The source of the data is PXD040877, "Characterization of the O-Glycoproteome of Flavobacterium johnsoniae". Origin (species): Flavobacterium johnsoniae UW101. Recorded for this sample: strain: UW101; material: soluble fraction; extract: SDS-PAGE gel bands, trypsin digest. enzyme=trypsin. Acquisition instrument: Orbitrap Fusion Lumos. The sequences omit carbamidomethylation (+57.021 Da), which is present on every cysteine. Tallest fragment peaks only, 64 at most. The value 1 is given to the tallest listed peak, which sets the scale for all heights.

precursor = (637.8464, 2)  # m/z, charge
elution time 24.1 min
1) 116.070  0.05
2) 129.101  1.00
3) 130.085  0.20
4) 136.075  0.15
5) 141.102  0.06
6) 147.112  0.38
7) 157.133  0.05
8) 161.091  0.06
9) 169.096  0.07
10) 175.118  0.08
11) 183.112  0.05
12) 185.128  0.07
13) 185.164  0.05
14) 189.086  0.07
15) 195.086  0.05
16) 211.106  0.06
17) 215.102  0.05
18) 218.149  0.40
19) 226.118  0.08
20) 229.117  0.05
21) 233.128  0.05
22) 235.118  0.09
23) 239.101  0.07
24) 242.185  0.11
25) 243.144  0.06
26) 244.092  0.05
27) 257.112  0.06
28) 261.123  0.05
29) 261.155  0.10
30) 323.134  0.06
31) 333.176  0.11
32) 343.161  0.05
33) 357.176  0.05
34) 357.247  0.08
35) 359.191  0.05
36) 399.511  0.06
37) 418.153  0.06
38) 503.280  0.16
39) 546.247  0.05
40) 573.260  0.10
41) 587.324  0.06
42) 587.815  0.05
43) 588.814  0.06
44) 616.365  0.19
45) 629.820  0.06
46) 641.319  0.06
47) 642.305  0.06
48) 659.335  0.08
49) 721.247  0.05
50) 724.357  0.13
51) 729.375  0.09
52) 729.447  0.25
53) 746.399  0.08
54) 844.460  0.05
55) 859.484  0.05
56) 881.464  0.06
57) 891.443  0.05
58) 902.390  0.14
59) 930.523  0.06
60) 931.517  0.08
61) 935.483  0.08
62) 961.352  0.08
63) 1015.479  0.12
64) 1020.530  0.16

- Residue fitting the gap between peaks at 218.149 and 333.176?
  With a residue mass of 115.027, aspartate (D) matches the gap of 115.027.

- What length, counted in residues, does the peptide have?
  Length: 12 residues.

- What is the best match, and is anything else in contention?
  TSDNKILAVDAK
ID confidence: high, 99%

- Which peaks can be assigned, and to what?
    129.101 y1-H2O
  218.149 y2
  147.112 y1
  729.447 y7
  130.085 y1-NH3
  616.365 y6
  503.280 y5
  333.176 y3
  659.335 b6
  189.086 b2
  161.091 a2
  641.319 b6-H2O
  642.305 b6-NH3
  418.153 b4
  587.324 y11 2+
  546.247 b5
  357.176 int. AVDA

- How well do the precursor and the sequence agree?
  Theoretical m/z = 637.8512, thus error = -7.5 ppm.

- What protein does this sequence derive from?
  Succinate--CoA ligase [ADP-forming] subunit beta (sucC, A5FHX8), residues 213 to 224.

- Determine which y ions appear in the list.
  y1, y2, y3, y5, y6, y7 and y11.